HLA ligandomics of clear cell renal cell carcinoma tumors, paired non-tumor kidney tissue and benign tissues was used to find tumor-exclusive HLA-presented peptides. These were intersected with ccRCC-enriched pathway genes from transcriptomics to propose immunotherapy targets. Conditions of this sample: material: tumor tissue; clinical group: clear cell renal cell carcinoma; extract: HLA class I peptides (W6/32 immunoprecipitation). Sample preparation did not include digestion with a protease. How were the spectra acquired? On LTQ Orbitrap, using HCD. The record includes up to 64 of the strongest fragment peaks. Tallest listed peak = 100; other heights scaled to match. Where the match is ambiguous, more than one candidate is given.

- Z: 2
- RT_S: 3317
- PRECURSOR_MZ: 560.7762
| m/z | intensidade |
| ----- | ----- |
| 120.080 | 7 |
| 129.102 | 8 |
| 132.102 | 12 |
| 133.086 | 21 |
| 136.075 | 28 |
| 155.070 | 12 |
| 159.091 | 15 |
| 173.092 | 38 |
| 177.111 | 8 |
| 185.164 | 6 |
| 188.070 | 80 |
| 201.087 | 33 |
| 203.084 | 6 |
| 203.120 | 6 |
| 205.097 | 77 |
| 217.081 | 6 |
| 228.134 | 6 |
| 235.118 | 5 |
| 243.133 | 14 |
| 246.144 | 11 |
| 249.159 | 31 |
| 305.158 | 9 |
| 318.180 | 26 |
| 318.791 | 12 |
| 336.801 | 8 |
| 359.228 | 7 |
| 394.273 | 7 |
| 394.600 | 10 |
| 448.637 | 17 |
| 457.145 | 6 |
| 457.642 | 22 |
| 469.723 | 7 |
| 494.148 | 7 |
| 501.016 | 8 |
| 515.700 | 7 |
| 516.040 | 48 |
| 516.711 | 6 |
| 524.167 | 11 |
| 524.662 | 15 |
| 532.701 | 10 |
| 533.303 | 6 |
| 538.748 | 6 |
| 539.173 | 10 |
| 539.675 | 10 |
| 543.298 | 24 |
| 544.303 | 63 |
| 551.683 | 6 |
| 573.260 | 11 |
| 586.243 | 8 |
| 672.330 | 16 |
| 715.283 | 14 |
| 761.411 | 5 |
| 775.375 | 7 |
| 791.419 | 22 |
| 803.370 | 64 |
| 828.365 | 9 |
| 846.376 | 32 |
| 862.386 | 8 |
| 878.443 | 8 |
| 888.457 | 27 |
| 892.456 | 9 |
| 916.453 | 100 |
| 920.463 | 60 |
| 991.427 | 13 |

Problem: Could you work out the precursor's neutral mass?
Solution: 1119.538 Da, the result of (m/z minus 1.00728) times 2.

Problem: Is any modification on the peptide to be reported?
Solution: Modifications to report: none.

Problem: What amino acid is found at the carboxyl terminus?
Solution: Tryptophan, i.e. W.

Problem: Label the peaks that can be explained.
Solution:
- y_1, 205.097
- y_2, 318.180
- y_6, 791.419
- y_7, 920.463
- b_2, 201.087
- b_5, 573.260
- b_6, 672.330
- b_7, 803.370
- b_8, 916.453
- a_2, 173.092
- a_7, 775.375
- a_8, 888.457
- immonium W, 159.091

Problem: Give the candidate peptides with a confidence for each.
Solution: AEESRVMLW [almost certain]

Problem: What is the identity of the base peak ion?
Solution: The peak at m/z 916.453 is the ion b_8, which here means the first 8 residues (AEESRVML), charge 1+.

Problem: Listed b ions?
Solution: b2, b5, b6, b7 and b8.